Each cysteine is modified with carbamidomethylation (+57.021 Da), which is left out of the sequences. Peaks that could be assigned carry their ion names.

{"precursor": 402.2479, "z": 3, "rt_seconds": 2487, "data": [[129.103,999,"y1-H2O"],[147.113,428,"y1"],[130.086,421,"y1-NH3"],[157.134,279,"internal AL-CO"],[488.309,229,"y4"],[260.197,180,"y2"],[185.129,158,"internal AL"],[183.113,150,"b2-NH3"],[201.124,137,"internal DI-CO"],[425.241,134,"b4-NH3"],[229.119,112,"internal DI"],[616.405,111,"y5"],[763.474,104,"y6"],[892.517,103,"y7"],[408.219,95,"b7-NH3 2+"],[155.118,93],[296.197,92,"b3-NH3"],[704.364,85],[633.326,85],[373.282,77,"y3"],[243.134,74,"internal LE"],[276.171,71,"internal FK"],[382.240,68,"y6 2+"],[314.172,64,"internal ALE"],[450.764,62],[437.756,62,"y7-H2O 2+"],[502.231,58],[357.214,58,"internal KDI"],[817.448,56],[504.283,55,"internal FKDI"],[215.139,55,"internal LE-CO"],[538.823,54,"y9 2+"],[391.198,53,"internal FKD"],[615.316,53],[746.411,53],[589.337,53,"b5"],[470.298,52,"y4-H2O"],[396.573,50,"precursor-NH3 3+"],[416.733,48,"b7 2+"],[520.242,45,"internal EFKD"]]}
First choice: KALEFKDIIK (99%)
PTMs: none; Theoretical neutral mass: 1203.7227 Da; Precursor error: -0.7 ppm; Cleavages seen: 8 of 9; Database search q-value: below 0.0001; From protein: Aspartate ammonia-lyase (aspA2, A0AA86E0R0); Position in protein: 174-183; Residues whose order the peaks leave open: A2-L3

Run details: Species in the dataset: Sulfurospirillum multivorans and Sulfurospirillum cavolei NBRC 109482. Cells lysed by bead mill; crude extract run briefly into SDS gel, band excised, reduced, alkylated, trypsin digested, ZipTip desalted; nano-LC C18 90 min gradient, Orbitrap Fusion DDA with HCD. The digest was prepared with trypsin. Recorded with HCD fragmentation (instrument: Orbitrap Fusion).